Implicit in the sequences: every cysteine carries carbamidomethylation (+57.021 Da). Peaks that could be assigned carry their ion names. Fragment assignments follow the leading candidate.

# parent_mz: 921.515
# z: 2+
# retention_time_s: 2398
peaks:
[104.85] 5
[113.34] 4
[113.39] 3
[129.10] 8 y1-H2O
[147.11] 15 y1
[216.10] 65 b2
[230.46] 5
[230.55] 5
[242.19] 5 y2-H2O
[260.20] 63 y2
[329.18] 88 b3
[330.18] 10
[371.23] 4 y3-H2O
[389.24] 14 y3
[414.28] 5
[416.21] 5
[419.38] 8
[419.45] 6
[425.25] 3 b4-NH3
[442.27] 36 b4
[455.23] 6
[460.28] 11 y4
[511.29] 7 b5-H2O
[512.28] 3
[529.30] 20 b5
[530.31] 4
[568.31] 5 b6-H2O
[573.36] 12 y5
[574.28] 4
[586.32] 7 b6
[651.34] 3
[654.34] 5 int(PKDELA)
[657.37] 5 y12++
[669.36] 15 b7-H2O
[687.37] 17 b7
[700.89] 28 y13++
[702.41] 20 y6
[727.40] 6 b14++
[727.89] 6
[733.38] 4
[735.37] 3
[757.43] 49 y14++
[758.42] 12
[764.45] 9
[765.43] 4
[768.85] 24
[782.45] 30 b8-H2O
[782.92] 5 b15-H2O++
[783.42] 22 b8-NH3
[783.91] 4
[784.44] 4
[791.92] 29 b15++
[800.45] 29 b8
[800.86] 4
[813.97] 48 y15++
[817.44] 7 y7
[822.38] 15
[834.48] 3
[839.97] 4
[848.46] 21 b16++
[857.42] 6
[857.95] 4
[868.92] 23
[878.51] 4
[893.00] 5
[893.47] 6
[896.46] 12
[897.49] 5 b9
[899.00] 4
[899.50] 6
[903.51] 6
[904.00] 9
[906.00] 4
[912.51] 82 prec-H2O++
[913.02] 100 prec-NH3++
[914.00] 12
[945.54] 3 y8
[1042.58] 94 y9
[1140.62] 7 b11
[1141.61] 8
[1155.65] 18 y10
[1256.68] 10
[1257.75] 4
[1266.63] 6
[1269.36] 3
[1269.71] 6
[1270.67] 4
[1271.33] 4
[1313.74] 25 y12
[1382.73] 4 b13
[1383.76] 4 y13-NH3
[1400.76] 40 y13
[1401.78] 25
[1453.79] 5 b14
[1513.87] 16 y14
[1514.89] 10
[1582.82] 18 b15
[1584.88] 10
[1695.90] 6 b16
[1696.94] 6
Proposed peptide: SQILSGTLPKDELAELK (99%)
PTMs: none
Intensity explained: 75%
Bonds covered: 15 of 16
Order not shown by the fragments: S1-Q2

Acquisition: Sample details: run type: standard. MS/MS fragmentation: HCD. The sample consists of synthetic peptides.